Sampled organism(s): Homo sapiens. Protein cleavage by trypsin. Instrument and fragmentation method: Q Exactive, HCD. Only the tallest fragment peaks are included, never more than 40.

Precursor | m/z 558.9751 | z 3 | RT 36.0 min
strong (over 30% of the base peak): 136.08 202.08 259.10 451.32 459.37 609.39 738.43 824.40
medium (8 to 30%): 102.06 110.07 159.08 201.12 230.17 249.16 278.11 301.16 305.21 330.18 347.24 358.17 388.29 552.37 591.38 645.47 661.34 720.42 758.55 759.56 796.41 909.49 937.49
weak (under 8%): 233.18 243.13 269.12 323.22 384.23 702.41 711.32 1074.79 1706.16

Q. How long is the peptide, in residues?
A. The peptide has 11 residues.

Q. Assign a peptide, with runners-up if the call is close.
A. LNRYNYIEGTK(tmtpro), 99%

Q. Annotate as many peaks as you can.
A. 102.06 = immonium E; 136.08 = immonium Y; 159.08 = internal GT; 243.13 = internal IE; 278.11 = internal YN; 305.21 = cleaved tag; 384.23 = b3; 451.32 = y1; 552.37 = y2; 591.38 = y3-H2O; 609.39 = y3; 661.34 = b5; 720.42 = y4-H2O; 738.43 = y4; 796.41 = a6; 824.40 = b6; 909.49 = a7; 937.49 = b7

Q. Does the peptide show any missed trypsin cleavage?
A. 1 skipped, after R3.

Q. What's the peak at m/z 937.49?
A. The peak at m/z 937.49 belongs to b7, i.e. the first 7 residues (LNRYNYI), charge 1+.

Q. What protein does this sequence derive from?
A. Cytosolic non-specific dipeptidase (CNDP2, Q96KP4), residues 451 to 461.